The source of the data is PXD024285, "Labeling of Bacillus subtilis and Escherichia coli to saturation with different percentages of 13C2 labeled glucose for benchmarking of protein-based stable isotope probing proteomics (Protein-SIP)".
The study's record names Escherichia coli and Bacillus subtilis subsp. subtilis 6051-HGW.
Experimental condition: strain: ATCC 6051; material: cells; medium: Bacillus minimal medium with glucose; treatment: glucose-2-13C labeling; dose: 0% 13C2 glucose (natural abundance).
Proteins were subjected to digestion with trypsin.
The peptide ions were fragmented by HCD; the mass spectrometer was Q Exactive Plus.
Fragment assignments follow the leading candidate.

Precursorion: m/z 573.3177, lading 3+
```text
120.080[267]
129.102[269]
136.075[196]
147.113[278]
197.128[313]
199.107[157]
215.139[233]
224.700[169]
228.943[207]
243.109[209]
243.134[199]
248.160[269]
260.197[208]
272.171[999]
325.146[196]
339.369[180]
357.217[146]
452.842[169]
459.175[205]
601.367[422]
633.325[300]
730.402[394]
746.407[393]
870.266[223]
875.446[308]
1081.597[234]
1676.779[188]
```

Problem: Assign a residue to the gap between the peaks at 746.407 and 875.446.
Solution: The step is 129.039; glutamate (E) has residue mass 129.043 and matches it.

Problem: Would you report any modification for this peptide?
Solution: No modification to report.

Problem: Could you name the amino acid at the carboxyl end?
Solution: K = lysine.

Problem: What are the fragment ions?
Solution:
imm F	120.080
y1-H2O	129.102
y1	147.113
int. NGA	243.109
y2	260.197
b3	357.217
y6	601.367
b5	633.325
b6	746.407
b7	875.446

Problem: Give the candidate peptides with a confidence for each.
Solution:
#1 KDLFELELENGAVLK - 99%

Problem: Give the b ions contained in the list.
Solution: b3, b5, b6 and b7.

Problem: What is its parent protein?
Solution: NADH dehydrogenase (ahpF, P42974, Bacillus subtilis), residues 292 to 306.